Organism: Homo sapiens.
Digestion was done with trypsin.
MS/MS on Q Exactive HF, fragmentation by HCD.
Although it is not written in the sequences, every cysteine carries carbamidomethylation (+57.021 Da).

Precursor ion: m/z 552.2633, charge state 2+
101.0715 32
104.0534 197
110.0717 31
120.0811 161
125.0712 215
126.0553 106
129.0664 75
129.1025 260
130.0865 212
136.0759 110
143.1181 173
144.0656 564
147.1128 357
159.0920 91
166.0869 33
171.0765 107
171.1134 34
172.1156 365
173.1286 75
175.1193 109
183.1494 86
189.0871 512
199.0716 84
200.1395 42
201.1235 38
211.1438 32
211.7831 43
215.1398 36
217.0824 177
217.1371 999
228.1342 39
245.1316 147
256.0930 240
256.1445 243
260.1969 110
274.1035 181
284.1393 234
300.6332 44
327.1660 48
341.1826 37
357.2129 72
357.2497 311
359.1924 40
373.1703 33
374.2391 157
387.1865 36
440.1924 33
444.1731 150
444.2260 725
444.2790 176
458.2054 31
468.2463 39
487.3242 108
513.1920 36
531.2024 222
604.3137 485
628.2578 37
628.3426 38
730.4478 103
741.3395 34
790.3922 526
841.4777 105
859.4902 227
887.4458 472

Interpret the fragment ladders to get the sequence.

The precursor at m/z 552.2633, charge 2+, has a neutral mass of 1102.512 Da.

With water plus a proton (19.018) as the starting point, the y ladder from the C-terminus reads:
y1 147.1128: +128.0950 = K
y2 260.1969: +113.0841 = L/I
y3 357.2497: +97.0528 = P
y4 444.2790: +87.0293 = S
y5 604.3137: +160.0347 = C(+57.02)
y6 790.3922: +186.0785 = W
y7 887.4458: +97.0536 = P
Gap from the last y ion to MH+: 216.07 = a mass that would fit D + T, or E + S

Reading, N- to C-terminus: (216.07 Da)PWCSPLK (unresolved stretches are given as masses). I and L are not distinguished.

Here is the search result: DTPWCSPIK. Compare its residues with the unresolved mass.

216.07 Da is DT, whose residues add up to 216.075.
Whole peptide: calculated 1102.512 Da, measured 1102.512.

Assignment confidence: 0.99
Peak labels:
| m/z | ion |
|---|---|
| 129.1025 | y1-H2O |
| 130.0865 | y1-NH3 |
| 147.1128 | y1 |
| 159.0920 | W immonium |
| 189.0871 | a2 |
| 199.0716 | b2-H2O |
| 217.0824 | b2 |
| 260.1969 | y2 |
| 357.2497 | y3 |
| 387.1865 | y6-NH3++ |
| 444.1731 | internal-PWC |
| 444.2260 | y7++ |
| 444.2790 | y4 |
| 458.2054 | internal-CSPI |
| 531.2024 | internal-PWCS |
| 604.3137 | y5 |
| 628.2578 | internal-PWCSP |
| 741.3395 | internal-PWCSPI |
| 790.3922 | y6 |
| 887.4458 | y7 |